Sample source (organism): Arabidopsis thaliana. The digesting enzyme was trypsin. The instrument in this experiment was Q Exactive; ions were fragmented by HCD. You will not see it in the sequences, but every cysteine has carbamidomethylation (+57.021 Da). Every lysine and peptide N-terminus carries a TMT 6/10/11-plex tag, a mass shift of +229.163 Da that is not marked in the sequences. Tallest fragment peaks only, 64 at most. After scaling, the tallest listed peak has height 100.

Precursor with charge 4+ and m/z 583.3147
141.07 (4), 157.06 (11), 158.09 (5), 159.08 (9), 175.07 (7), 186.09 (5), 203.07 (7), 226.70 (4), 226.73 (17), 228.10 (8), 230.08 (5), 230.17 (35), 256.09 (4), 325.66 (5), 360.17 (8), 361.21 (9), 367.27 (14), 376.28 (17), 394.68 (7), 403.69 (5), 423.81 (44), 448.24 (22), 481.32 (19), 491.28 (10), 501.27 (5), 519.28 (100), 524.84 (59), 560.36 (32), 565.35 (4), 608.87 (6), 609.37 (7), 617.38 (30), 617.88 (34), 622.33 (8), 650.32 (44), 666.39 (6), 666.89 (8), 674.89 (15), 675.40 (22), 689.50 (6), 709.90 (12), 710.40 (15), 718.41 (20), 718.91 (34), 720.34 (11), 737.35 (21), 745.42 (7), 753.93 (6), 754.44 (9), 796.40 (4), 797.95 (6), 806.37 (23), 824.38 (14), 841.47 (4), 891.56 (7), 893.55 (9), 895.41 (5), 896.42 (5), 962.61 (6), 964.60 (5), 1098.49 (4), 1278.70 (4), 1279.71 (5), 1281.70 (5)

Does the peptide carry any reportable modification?
None to report.

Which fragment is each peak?
| m/z | ion |
|---|---|
| 376.28 | y1 |
| 367.27 | y2 2+ |
| 423.81 | y3 2+ |
| 481.32 | y4 2+ |
| 524.84 | y5 2+ |
| 560.36 | y6 2+ |
| 617.38 | y7 2+ |
| 674.89 | y8 2+ |
| 718.41 | y9 2+ |
| 753.93 | y10 2+ |
| 361.21 | b1 |
| 448.24 | b2 |
| 519.28 | b3 |
| 650.32 | b4 |
| 737.35 | b5 |
| 824.38 | b6 |
| 895.41 | b7 |
| 608.87 | y7-NH3 2+ |
| 709.90 | y9-NH3 2+ |
| 745.42 | y10-NH3 2+ |
| 501.27 | b3-H2O |
| 806.37 | b6-H2O |
| 491.28 | a3 |
| 622.33 | a4 |
| 796.40 | a6 |
| 141.07 | internal-SA-H2O |
| 157.06 | internal-SS-H2O |
| 158.09 | internal-NA-CO |
| 159.08 | internal-SA |
| 175.07 | internal-SS |
| 186.09 | internal-NA |
| 203.07 | internal-SD |
| 230.08 | internal-DN |
| 230.17 | whole tag |
| 609.37 | y7-NH3 2+ isotope |
| 617.88 | y7 2+ isotope |
| 675.40 | y8 2+ isotope |
| 710.40 | y9-NH3 2+ isotope |
| 718.91 | y9 2+ isotope |
| 754.44 | y10 2+ isotope |

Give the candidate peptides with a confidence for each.
MSAMSSASDNASDLKK
Confidence: 90%

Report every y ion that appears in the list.
y1, y2, y3, y4, y5, y6, y7, y8, y9 and y10.

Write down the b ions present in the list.
b1, b2, b3, b4, b5, b6 and b7.

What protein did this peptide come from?
ATP synthase gamma chain 1, chloroplastic (ATPC1, Q01908), residues 329 to 344; it is shared, with other genes numbering 2.

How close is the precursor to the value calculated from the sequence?
Compared with the calculated m/z (583.3129), the error amounts to +3.0 ppm.